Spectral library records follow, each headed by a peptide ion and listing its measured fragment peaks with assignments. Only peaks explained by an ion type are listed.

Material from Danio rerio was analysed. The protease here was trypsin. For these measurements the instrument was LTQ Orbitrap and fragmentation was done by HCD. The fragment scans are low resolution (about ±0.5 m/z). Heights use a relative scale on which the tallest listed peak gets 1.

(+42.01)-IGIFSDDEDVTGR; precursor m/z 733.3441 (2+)
120.2 / 0.058 (immonium F)
128.2 / 0.109 (a1)
185.1 / 0.102 (a2)
195.1 / 0.151 (b2-18)
213.1 / 1.000 (b2)
298.2 / 0.129 (a3)
308.3 / 0.053 (b3-18)
326.2 / 0.295 (b3)
333.2 / 0.107 (y3)
432.3 / 0.095 (y4)
473.3 / 0.060 (b4)
547.4 / 0.045 (y5)
676.2 / 0.132 (y6)
791.3 / 0.177 (y7)
792.3 / 0.064 (y7 iso1)
906.3 / 0.274 (y8)
907.4 / 0.120 (y8 iso1)
993.4 / 0.886 (y9)
994.3 / 0.327 (y9 iso1)
1034.4 / 0.044 (b9)
1035.5 / 0.034 (b9 iso1)
1122.4 / 0.051 (y10-18)
1140.4 / 0.742 (y10)
1141.5 / 0.295 (y10 iso1)
1253.5 / 0.140 (y11)
1254.6 / 0.052 (y11 iso1)
1310.7 / 0.085 (y12)
1311.8 / 0.021 (y12 iso1)
Posterior probability: 85%

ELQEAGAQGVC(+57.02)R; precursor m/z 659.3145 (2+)
175.2 / 0.071 (y1)
215.2 / 0.245 (a2)
225.2 / 0.133 (b2-18)
243.2 / 0.062 (b2)
335.2 / 0.150 (y2)
353.2 / 0.418 (b3-18)
371.2 / 0.138 (b3)
482.3 / 0.154 (b4-18)
491.2 / 0.390 (y4)
500.2 / 0.075 (b4)
529.2 / 0.293 (y10-18(2+))
571.4 / 0.065 (b5)
602.2 / 0.061 (y5-17)
610.4 / 0.089 (b6-18)
619.3 / 0.354 (y5)
690.3 / 0.181 (y6)
730.3 / 0.074 (y7-17)
747.3 / 1.000 (y7)
748.4 / 0.236 (y7 iso1)
818.4 / 0.805 (y8)
819.4 / 0.261 (y8 iso1)
929.4 / 0.062 (y9-18)
947.4 / 0.714 (y9)
948.4 / 0.206 (y9 iso1)
1058.5 / 0.075 (y10-17)
1059.5 / 0.045 (y10-17 iso1)
1075.5 / 0.172 (y10)
1076.5 / 0.080 (y10 iso1)
Posterior probability: 99%

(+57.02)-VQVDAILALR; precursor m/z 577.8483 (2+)
129.1 / 0.848 (a1)
175.1 / 0.073 (y1)
285.1 / 0.534 (b2)
359.4 / 0.045 (y3)
384.2 / 0.053 (b3)
472.4 / 0.134 (y4)
570.3 / 0.038 (b5)
585.4 / 0.082 (y5)
656.4 / 0.155 (y6)
657.4 / 0.034 (y6 iso1)
771.4 / 0.500 (y7)
772.4 / 0.117 (y7 iso1)
870.5 / 1.000 (y8)
871.5 / 0.390 (y8 iso1)
981.5 / 0.156 (y9-17)
982.5 / 0.081 (y9-17 iso1)
998.5 / 0.297 (y9)
999.5 / 0.136 (y9 iso1)
Posterior probability: 85%